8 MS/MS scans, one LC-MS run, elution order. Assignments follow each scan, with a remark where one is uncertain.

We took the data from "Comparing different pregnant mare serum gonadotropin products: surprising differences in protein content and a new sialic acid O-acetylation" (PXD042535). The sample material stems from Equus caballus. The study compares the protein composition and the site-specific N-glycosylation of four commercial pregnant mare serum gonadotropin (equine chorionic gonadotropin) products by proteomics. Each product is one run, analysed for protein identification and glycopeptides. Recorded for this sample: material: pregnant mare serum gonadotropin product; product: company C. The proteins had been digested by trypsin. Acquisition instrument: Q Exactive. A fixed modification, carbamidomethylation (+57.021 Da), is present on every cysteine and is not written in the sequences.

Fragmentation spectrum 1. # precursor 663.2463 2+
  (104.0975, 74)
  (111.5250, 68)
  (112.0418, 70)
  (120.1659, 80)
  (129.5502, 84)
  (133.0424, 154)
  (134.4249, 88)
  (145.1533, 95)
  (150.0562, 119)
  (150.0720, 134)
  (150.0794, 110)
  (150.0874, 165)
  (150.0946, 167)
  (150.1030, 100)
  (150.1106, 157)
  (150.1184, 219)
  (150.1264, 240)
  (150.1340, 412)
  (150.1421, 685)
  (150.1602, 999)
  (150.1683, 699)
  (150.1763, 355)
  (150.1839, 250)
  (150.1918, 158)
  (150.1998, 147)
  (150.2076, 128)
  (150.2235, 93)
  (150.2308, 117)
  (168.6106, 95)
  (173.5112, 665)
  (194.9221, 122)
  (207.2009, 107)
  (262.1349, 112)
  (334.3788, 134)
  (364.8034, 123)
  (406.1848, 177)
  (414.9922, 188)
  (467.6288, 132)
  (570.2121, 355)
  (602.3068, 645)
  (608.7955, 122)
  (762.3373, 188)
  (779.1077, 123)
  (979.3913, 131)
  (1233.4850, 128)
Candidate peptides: {"DACGCCPVCAR": "85%"}
Intensity explained: 17%
What each peak is: [(133.0424, "C(cam) immonium"), (406.1848, "y3"), (570.2121, "y9^2"), (602.3068, "y5"), (762.3373, "y6"), (979.3913, "y8")]

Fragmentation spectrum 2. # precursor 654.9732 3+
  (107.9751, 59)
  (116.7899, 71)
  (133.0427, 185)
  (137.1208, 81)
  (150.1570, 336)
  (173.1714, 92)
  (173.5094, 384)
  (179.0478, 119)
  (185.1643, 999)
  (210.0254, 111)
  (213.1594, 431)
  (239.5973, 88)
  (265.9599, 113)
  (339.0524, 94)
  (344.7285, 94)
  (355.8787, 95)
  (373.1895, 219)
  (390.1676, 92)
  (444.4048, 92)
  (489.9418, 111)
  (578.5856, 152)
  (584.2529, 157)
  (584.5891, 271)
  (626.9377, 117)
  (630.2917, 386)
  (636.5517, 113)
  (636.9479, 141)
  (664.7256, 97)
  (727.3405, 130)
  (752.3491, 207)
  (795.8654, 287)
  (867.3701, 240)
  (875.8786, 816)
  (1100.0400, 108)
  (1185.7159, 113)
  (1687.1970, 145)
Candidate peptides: {"LVCSGNDVWSSKPPECK": "90%"}
Intensity explained: 57%
What each peak is: [(133.0427, "C(cam) immonium"), (185.1643, "a2"), (213.1594, "b2"), (373.1895, "b3"), (584.2529, "y15^3"), (584.5891, "y15^3 isotope"), (630.2917, "y5"), (752.3491, "y13^2"), (795.8654, "y14^2"), (867.3701, "y15-NH3^2"), (875.8786, "y15^2")]

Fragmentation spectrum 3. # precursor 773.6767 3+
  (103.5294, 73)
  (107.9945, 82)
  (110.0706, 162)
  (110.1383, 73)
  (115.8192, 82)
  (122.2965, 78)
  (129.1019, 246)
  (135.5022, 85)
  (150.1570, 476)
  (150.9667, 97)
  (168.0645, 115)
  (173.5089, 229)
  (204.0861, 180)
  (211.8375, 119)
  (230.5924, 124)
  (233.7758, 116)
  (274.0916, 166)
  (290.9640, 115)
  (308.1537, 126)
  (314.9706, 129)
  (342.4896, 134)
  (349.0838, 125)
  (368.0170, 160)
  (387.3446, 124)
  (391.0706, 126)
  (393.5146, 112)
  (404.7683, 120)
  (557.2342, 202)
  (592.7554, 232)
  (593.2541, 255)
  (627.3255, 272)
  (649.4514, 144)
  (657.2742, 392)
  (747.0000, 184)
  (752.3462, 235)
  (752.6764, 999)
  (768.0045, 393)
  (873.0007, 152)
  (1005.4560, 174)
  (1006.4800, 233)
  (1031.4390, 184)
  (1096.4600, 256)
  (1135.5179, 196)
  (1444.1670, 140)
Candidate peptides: {"KEDSCQLDHAEGPCLGM[Oxidation]ISR": "60%"}
What each peak is: [(110.0706, "H immonium"), (557.2342, "b9^2"), (592.7554, "b10^2"), (593.2541, "b10^2 isotope"), (657.2742, "b11^2"), (752.3462, "parent-CH4SO^3"), (768.0045, "parent-NH3^3"), (1006.4800, "y9"), (1031.4390, "y18^2"), (1135.5179, "y10")]

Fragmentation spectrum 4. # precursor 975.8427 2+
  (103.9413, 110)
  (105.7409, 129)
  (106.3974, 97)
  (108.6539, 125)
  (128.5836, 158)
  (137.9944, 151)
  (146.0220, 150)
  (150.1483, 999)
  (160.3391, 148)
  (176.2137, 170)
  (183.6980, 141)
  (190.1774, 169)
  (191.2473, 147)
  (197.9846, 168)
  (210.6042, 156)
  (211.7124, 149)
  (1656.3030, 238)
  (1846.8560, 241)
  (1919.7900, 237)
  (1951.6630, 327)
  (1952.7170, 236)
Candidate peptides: unidentified

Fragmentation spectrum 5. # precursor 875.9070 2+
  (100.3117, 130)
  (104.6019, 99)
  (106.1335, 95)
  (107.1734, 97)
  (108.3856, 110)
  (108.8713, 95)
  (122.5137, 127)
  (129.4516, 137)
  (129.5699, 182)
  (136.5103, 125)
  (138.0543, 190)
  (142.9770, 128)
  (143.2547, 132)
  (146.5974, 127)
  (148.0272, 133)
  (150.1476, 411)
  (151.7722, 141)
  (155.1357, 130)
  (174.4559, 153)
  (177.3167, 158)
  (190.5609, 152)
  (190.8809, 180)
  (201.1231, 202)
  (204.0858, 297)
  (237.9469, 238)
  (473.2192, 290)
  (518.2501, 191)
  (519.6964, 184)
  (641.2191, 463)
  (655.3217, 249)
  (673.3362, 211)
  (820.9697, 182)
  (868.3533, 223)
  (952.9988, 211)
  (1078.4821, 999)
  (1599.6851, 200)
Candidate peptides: unidentified

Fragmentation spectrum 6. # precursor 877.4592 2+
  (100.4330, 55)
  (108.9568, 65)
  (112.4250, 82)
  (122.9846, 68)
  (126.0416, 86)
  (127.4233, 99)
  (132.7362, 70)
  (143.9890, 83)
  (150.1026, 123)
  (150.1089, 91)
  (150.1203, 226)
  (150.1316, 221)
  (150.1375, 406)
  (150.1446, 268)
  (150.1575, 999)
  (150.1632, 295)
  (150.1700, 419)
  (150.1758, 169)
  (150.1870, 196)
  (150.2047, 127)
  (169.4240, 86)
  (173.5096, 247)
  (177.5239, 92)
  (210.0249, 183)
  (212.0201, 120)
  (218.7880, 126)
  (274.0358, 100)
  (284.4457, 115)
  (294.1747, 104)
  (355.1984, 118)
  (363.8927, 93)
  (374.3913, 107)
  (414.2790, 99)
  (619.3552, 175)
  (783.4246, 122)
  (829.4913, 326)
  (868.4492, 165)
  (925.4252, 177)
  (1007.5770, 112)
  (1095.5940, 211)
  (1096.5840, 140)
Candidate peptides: {"STVEELHEPIPSLFR": "60%"}
What each peak is: [(619.3552, "y5"), (783.4246, "y13^2"), (829.4913, "y7"), (868.4492, "parent-H2O^2"), (925.4252, "b8"), (1095.5940, "y9")]

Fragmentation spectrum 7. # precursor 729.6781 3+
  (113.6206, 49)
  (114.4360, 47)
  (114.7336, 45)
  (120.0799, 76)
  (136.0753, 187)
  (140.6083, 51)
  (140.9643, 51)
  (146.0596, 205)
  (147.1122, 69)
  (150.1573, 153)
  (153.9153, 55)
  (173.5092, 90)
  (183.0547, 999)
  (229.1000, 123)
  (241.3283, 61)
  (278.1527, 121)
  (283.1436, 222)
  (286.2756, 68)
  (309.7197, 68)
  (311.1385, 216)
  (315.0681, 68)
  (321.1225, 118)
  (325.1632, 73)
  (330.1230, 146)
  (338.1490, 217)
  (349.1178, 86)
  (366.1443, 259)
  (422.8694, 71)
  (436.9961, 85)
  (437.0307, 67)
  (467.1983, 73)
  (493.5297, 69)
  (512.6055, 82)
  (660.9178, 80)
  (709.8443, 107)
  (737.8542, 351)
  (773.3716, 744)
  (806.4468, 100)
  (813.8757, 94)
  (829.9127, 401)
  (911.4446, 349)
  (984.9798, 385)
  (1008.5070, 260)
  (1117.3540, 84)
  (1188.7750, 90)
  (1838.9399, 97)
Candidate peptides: unknown

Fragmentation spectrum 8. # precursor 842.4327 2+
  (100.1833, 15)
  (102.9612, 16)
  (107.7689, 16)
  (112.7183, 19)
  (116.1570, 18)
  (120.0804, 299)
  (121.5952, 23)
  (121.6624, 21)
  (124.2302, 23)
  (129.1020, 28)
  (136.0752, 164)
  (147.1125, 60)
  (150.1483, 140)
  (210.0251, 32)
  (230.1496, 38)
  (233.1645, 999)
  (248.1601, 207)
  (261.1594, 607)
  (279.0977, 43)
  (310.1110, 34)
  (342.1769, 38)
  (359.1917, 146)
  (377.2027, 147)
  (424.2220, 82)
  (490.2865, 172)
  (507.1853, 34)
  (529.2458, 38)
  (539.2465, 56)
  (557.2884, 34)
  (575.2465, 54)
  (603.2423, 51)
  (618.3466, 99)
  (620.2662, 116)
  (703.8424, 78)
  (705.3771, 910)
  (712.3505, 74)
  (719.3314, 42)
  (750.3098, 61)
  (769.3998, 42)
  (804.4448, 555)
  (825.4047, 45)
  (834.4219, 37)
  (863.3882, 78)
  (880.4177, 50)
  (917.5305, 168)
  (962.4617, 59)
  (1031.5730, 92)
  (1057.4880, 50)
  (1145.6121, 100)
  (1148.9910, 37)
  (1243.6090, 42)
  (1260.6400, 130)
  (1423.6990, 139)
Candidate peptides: {"FIYDNNLVSQLETK": "99%"}
Intensity explained: 86%
What each peak is: [(120.0804, "F immonium"), (129.1020, "y1-H2O"), (136.0752, "Y immonium"), (147.1125, "y1"), (230.1496, "y2-H2O"), (233.1645, "a2"), (248.1601, "y2"), (261.1594, "b2"), (279.0977, "YD internal"), (342.1769, "NNL internal"), (359.1917, "y3-H2O"), (377.2027, "y3"), (424.2220, "b3"), (490.2865, "y4"), (507.1853, "YDNN internal"), (539.2465, "b4"), (618.3466, "y5"), (703.8424, "y12-NH3^2"), (705.3771, "y6"), (712.3505, "y12^2"), (750.3098, "b6-NH3"), (804.4448, "y7"), (863.3882, "b7-NH3"), (880.4177, "b7"), (917.5305, "y8"), (962.4617, "b8-NH3"), (1031.5730, "y9"), (1145.6121, "y10"), (1243.6090, "y11-NH3"), (1260.6400, "y11"), (1423.6990, "y12")]